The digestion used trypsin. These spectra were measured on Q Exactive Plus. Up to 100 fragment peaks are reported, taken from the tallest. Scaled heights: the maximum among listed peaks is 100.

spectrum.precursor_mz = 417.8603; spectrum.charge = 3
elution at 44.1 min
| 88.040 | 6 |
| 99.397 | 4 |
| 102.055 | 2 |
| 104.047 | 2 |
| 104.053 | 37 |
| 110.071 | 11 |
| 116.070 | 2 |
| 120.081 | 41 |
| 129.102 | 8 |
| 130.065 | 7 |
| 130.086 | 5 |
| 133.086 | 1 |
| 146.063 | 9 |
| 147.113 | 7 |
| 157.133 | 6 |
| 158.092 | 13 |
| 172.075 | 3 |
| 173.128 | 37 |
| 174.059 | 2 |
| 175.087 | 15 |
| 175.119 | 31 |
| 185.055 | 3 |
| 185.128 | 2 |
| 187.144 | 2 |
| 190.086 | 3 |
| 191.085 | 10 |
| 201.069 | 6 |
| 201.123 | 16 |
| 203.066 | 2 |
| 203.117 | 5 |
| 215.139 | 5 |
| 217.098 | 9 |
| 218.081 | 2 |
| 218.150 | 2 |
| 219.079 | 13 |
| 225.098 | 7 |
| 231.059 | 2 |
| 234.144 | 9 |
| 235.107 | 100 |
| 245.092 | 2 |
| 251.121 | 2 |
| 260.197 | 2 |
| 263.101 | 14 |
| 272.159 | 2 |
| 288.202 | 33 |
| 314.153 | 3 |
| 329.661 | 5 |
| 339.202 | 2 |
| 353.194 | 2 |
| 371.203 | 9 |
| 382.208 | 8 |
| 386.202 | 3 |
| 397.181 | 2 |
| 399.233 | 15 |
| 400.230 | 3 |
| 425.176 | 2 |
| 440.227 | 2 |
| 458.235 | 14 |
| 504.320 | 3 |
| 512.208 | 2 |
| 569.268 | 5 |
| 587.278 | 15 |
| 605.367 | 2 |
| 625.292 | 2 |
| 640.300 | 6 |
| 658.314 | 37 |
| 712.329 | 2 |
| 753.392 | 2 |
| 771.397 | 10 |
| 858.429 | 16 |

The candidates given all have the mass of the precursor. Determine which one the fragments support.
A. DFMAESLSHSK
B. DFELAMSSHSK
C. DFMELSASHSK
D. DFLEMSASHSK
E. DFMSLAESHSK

Final answer: E, DFMSLAESHSK. Matched b and y ions stand at 6 for A, 5 for B, 6 for C, 5 for D and 11 for E.

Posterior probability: 99%
Interpreted peaks: a1 = 88.040, E immonium = 102.055, M immonium = 104.053, H immonium = 110.071, F immonium = 120.081, y1-H2O = 129.102, y1-NH3 = 130.086, y1 = 147.113, int. LA-CO = 157.133, int. SL-CO = 173.128, int. LA = 185.128, int. MS-CO = 191.085, int. MS-H2O = 201.069, int. SL = 201.123, int. MS = 219.079, int. SH = 225.098, y2 = 234.144, a2 = 235.107, b2-H2O = 245.092, b2 = 263.101, int. SLA = 272.159, y6++ = 329.661, y3-H2O = 353.194, y3 = 371.203, y7++ = 386.202, int. AESH = 425.176, y4-H2O = 440.227, y4 = 458.235, y5-H2O = 569.268, y5 = 587.278, y6-H2O = 640.300, y6 = 658.314, y7-H2O = 753.392, y7 = 771.397, y8 = 858.429